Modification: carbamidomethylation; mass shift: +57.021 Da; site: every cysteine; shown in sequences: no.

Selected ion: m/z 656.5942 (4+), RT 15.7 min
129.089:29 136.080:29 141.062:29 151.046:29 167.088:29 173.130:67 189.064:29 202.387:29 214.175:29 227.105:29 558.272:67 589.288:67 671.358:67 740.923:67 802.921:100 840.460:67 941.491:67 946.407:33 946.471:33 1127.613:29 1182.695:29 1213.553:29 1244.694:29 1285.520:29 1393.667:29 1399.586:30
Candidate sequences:
- RNESAIASDAESDVEVVPGRPIRR, 0.60
- another sequence or form, 0.40
Measured neutral mass: 2622.348 Da
Annotation: 136.08 = b2(2+); 558.27 = b5; 671.36 = b6; 840.46 = y15(2+); 941.49 = y17(2+); 1213.55 = b12-H2O

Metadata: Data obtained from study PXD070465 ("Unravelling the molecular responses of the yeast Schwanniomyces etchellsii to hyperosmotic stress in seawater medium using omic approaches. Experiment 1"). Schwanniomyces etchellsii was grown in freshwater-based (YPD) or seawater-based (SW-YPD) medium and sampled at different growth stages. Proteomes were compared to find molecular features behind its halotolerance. Recorded for this sample: organism: Schwanniomyces etchellsii; strain: CECT 11406; material: yeast cells. Digested with trypsin. Data were collected on TripleTOF 6600+.